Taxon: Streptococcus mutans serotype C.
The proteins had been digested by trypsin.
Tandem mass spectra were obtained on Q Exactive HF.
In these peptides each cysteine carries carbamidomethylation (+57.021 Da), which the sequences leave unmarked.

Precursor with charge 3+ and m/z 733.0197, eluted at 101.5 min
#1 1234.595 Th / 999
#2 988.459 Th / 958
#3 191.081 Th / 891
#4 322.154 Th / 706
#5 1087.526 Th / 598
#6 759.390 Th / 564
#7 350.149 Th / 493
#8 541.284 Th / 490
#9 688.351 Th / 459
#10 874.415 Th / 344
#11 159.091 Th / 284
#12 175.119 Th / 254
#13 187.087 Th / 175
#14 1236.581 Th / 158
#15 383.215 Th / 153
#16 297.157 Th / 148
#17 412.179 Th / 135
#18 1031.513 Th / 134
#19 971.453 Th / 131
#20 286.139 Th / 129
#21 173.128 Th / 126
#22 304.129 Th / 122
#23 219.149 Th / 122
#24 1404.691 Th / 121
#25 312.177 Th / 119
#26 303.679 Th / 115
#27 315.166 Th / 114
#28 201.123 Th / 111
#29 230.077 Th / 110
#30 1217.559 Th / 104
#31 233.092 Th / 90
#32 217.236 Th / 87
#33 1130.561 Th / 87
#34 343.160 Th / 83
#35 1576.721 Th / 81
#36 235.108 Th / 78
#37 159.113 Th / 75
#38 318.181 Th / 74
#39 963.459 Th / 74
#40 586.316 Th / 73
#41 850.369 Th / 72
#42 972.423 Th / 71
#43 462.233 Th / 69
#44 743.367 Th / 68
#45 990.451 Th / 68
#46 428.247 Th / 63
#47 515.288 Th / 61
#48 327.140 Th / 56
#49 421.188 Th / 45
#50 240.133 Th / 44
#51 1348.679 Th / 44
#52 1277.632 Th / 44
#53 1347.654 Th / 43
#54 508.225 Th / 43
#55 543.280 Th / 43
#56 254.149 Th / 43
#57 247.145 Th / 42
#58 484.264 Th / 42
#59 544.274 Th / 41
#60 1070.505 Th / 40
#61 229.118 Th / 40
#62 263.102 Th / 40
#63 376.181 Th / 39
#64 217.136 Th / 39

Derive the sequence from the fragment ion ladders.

Precursor: m/z 733.0197; charge: 3+; neutral mass: 2196.037 Da.

Reading the y ions from the C-terminus, with water plus a proton (19.018) as the start:
y1 175.119: +156.101 = R
y2 312.177: +137.058 = H
y3 383.215: +71.038 = A
y4 484.264: +101.049 = T
y5 541.284: +57.020 = G
y6 688.351: +147.067 = F
y7 759.390: +71.039 = A
y8 874.415: +115.025 = D
y9 988.459: +114.044 = N
y10 1087.526: +99.067 = V
y11 1234.595: +147.069 = F
y13 1404.691: +170.096 = a gap, perhaps A + V, or G + L/I
From the last y ion up to MH+: 792.35 = a gap of unknown composition

The b-ion series, read from the N-terminus, with a start of 1.007 (one proton):
b2 350.149: +349.142 = a gap, perhaps W + Y
b3 421.188: +71.039 = A
b4 508.225: +87.037 = S
b? 850.369: +342.144 = a gap of unknown composition
b? 963.459: +113.090 = L/I

From b 508.225, y 1404.691 and the neutral mass: 285.14 = a gap, perhaps E + R, or V + W
From b 850.369, y 1404.691 and the neutral mass: 57.01 = G

These singly charged ions give only part of the sequence: <349.142>AS<285.14>GLFVNDAFGTAHR. Each L may be isoleucine.

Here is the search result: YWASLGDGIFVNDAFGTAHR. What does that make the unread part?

349.142 = YW (calculated 349.143)
285.14 = LGD (calculated 285.132)
The peptide's calculated mass is 2196.039 Da.

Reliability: confident
Peaks accounted for:
- 159.091: Imm-W
- 173.128: int. SL-CO
- 175.119: y1
- 201.123: int. SL
- 219.149: int. FV-CO
- 230.077: int. ND
- 247.145: int. FV
- 286.139: int. LGD
- 312.177: y2
- 318.181: int. GIF
- 322.154: a2
- 343.160: int. LGDG
- 350.149: b2
- 383.215: y3
- 421.188: b3
- 484.264: y4
- 508.225: b4
- 541.284: y5
- 544.274: y10++
- 688.351: y6
- 759.390: y7
- 850.369: b8
- 874.415: y8
- 963.459: b9
- 988.459: y9
- 1070.505: y10-NH3
- 1087.526: y10
- 1217.559: y11-NH3
- 1234.595: y11
- 1404.691: y13